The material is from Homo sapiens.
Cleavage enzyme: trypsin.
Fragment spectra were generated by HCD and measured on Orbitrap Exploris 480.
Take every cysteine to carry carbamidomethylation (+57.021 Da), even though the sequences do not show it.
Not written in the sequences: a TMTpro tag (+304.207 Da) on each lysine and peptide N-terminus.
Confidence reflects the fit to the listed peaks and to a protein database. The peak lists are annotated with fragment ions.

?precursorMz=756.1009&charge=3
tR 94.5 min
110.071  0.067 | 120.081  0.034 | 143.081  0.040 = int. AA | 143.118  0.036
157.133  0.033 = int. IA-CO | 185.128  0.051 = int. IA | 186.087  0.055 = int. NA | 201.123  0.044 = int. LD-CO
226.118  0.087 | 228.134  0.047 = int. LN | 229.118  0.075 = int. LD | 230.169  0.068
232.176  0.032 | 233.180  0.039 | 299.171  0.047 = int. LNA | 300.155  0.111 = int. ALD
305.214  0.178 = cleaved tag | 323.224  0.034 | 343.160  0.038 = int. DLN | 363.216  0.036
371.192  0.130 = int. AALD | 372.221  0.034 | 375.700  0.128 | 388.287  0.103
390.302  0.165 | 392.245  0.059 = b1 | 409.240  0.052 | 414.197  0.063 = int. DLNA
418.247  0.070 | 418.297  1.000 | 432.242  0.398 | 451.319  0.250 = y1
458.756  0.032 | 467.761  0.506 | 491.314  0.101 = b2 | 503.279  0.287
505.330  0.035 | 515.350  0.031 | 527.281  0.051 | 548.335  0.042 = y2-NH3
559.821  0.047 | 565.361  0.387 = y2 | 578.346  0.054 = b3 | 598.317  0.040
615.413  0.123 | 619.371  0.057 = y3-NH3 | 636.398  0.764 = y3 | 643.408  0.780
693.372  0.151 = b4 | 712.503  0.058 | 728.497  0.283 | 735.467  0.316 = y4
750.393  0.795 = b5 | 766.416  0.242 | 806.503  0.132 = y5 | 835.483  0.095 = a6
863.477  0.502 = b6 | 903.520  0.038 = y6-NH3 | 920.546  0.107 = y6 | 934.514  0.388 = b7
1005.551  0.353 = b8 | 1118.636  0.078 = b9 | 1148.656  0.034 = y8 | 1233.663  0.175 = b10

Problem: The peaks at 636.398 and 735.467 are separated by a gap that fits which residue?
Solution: Taking the difference yields 99.069, in agreement with valine (V), residue mass 99.068.

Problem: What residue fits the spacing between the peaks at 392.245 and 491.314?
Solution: Here the gap is 99.069, a match for valine (V) with its residue mass of 99.068.

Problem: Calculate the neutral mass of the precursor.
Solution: Taking the proton mass 1.00728 off the m/z and then multiplying by 3 gives 2265.281 Da.

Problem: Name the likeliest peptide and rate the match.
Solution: SVSDGIAALDLNAVANK
Conf.: secure, 99%

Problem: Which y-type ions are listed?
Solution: y1, y2, y3, y4, y5, y6 and y8.

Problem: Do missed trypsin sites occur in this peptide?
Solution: No site was missed.

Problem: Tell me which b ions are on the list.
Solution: b1, b2, b3, b4, b5, b6, b7, b8, b9 and b10.